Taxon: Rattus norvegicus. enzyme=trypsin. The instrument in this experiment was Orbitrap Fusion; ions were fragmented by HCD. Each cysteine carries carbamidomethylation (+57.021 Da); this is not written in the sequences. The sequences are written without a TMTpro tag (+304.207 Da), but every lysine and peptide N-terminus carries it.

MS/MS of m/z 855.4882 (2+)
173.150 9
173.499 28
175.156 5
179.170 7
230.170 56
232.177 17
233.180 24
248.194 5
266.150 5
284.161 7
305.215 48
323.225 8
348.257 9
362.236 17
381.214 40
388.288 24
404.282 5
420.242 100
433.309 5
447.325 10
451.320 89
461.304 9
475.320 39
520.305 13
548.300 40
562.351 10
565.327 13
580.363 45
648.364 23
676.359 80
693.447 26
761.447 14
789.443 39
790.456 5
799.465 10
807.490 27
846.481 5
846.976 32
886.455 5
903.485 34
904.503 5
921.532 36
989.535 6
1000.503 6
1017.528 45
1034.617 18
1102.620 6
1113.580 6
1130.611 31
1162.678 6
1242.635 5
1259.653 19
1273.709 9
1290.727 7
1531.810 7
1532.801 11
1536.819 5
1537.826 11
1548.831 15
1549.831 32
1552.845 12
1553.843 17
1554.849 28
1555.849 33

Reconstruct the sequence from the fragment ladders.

The neutral mass calculated from the precursor m/z 855.4882 and charge 2+ is 1708.962 Da.

The y ladder begins at 19.018 (water plus a proton) and is read from the C-terminus:
y1 451.320: +432.302 = K(+304.21)
y2 580.363: +129.043 = E
y3 693.447: +113.084 = L/I
y4 807.490: +114.043 = N
y5 921.532: +114.042 = N
y6 1034.617: +113.085 = L/I
y7 1162.678: +128.061 = Q
y8 1290.727: +128.049 = Q
Mass difference, last y ion to MH+: 419.24 = D with the terminal +304.21

b ions read from the N-terminal end; the starting point is a proton (1.007):
b1 420.242: +419.235 = D with the terminal +304.21
b2 548.300: +128.058 = Q
b3 676.359: +128.059 = Q
b4 789.443: +113.084 = L/I
b5 903.485: +114.042 = N
b6 1017.528: +114.043 = N
b7 1130.611: +113.083 = L/I
b8 1259.653: +129.042 = E
From: last b ion; to: whole peptide (MH+ - H2O); difference: 432.31 = K(+304.21)

The peptide in the match is DQQLNNLEK, at 1708.960 Da by calculation. The masses do not tell L from I, so that choice is not read from the ladders.

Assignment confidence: 99%
Annotation: 451.320 is y(1) | 580.363 is y(2) | 693.447 is y(3) | 807.490 is y(4) | 921.532 is y(5) | 1034.617 is y(6) | 1162.678 is y(7) | 1290.727 is y(8) | 420.242 is b(1) | 548.300 is b(2) | 676.359 is b(3) | 789.443 is b(4) | 903.485 is b(5) | 1017.528 is b(6) | 1130.611 is b(7) | 1259.653 is b(8) | 433.309 is y(1)-H2O | 562.351 is y(2)-H2O | 790.456 is y(4)-NH3 | 904.503 is y(5)-NH3 | 1273.709 is y(8)-NH3 | 886.455 is b(5)-NH3 | 1000.503 is b(6)-NH3 | 1113.580 is b(7)-NH3 | 1242.635 is b(8)-NH3 | 520.305 is a(2) | 648.364 is a(3) | 761.447 is a(4) | 989.535 is a(6) | 1102.620 is a(7) | 846.481 is precursor-H2O(2+) | 846.976 is precursor-NH3(2+) | 305.215 is whole tag